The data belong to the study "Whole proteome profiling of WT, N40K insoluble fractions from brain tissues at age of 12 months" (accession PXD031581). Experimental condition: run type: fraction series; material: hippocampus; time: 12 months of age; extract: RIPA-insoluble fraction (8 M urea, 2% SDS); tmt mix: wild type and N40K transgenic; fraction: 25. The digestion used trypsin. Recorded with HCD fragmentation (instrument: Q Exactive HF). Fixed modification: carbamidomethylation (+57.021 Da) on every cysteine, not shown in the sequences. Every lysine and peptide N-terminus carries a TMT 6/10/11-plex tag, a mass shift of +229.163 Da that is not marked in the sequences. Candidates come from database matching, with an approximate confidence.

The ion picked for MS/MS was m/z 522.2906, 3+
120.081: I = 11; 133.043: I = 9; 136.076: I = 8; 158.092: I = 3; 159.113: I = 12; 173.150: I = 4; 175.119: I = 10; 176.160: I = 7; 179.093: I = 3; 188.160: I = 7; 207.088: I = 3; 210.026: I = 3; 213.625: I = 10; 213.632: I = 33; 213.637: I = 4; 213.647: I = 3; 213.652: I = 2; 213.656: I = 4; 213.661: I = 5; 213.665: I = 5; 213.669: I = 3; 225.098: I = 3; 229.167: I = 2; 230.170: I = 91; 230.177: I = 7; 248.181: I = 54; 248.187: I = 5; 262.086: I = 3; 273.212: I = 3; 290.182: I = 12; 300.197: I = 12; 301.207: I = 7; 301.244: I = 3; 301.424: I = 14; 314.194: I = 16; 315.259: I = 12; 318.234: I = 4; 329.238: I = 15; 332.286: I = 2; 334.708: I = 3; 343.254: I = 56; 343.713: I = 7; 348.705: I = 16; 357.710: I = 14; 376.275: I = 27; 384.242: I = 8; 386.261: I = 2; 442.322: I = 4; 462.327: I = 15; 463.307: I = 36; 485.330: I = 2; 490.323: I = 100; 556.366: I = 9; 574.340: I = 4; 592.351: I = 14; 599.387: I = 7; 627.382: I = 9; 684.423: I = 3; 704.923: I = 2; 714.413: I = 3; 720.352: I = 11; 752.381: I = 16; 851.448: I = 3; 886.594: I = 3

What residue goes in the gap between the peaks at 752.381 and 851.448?
With a residue mass of 99.068, valine (V) matches the gap of 99.067.

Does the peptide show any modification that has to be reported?
None.

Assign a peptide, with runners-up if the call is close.
LFHSVCESK
Est. probability: 0.99
Other possibilities: none

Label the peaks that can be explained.
120.081 = imm F, 133.043 = imm C(cam), 207.088 = internal HS-H2O, 225.098 = internal HS, 230.170 = cleaved tag, 314.194 = b(3)++, 315.259 = a(1), 343.254 = b(1), 348.705 = b(4)-H2O++, 357.710 = b(4)++, 376.275 = y(1), 462.327 = a(2), 463.307 = y(2), 490.323 = b(2), 574.340 = y(3)-H2O, 592.351 = y(3), 599.387 = a(3), 627.382 = b(3), 714.413 = b(4), 752.381 = y(4), 851.448 = y(5)